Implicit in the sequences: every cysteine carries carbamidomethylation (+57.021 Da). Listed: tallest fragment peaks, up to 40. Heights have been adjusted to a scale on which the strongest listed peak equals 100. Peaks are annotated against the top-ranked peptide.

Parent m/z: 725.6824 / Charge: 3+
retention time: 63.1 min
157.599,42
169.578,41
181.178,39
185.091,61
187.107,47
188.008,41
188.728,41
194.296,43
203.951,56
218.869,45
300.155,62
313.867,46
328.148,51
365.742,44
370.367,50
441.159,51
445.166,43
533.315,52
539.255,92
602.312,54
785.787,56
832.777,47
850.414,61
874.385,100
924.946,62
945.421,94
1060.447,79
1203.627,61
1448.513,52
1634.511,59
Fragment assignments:
- y8, 850.414
- y11 +PKQ, 1203.627
- y11 2+, 602.312
- b3 +[Acetyl]-ADV, 328.148
- a3, 300.155
Shortlist:
1. [Acetyl]-ADVASLDEEPKQEESTASVK, probability 60%

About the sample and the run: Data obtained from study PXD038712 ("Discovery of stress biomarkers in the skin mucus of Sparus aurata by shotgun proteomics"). The sample was obtained from Sparus aurata. Recorded for this sample: material: skin mucus; treatment: hypoxia. The sample was digested using trypsin. Analysis was carried out on Q Exactive.